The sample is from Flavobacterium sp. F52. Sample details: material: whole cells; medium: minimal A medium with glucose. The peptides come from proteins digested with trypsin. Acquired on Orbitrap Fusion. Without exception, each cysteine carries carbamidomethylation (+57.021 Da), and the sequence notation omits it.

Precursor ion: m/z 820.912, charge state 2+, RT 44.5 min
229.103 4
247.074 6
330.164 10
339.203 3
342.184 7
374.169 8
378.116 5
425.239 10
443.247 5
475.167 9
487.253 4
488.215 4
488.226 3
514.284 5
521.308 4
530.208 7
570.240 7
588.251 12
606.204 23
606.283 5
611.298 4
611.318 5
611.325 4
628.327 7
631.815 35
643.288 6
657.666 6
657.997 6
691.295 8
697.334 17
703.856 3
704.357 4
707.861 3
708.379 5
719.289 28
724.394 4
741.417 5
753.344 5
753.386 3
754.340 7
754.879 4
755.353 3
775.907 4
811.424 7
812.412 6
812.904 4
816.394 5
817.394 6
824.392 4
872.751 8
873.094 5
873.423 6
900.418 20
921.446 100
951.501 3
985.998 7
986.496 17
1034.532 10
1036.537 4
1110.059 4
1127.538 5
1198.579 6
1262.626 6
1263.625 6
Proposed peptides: {"DLTIANIFFENSTR": "about even", "DITIANIFFENSTR": "about even"}
The sequence fits with Ile and with Leu.
Peak labels (top candidate):
229.103 4 ?
247.074 6 ?
330.164 10 b3
339.203 3 ?
342.184 7 ?
374.169 8 ?
378.116 5 ?
425.239 10 b4-H2O
443.247 5 b4
475.167 9 ?
487.253 4 ?
488.215 4 ?
488.226 3 ?
514.284 5 b5
521.308 4 ?
530.208 7 ?
570.240 7 ?
588.251 12 ?
606.204 23 ?
606.283 5 y5
611.298 4 b6-NH3
611.318 5 ?
611.325 4 ?
628.327 7 b6
631.815 35 ?
643.288 6 ?
657.666 6 ?
657.997 6 ?
691.295 8 ?
697.334 17 ?
703.856 3 ?
704.357 4 ?
707.861 3 ?
708.379 5 ?
719.289 28 ?
724.394 4 ?
741.417 5 b7
753.344 5 y6
753.386 3 ?
754.340 7 ?
754.879 4 y13-NH3++
755.353 3 ?
775.907 4 ?
811.424 7 ?
812.412 6 ?
812.904 4 ?
816.394 5 ?
817.394 6 ?
824.392 4 ?
872.751 8 ?
873.094 5 ?
873.423 6 ?
900.418 20 y7
921.446 100 ?
951.501 3 ?
985.998 7 ?
986.496 17 ?
1034.532 10 ?
1036.537 4 ?
1110.059 4 ?
1127.538 5 y9
1198.579 6 y10
1262.626 6 ?
1263.625 6 ?